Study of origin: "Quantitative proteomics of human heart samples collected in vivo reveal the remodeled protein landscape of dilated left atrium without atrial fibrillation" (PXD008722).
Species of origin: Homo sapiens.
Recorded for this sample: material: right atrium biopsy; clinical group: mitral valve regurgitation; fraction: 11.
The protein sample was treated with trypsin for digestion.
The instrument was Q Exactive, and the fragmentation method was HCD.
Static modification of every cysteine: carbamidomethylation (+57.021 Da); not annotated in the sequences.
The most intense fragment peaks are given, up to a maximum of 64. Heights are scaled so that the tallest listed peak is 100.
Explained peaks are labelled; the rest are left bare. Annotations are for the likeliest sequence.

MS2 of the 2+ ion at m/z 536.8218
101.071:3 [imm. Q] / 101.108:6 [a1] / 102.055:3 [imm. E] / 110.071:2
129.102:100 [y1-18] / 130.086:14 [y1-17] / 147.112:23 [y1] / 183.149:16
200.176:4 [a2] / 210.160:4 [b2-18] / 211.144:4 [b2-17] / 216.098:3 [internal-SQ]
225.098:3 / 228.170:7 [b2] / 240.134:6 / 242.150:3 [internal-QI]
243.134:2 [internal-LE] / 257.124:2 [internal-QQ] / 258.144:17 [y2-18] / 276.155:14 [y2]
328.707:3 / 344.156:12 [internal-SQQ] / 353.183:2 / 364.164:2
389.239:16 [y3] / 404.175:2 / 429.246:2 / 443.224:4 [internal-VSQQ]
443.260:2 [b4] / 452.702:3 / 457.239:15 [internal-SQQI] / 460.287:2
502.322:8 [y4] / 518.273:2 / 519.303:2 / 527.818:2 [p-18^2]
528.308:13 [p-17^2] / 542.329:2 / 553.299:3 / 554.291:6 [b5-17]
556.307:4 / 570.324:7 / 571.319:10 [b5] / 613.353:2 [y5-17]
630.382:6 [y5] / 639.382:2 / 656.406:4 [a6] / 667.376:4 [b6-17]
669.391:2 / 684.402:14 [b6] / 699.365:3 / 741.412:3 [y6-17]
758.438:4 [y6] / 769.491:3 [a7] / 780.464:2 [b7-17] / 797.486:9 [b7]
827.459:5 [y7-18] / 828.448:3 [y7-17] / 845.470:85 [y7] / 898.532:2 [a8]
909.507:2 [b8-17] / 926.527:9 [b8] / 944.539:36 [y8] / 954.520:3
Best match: KVSQQILEK [99%]
Modifications: none; Molecular formula: C47H85N13O15; Bonds covered: 8 of 8; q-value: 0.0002; Measured neutral mass: 1071.629 Da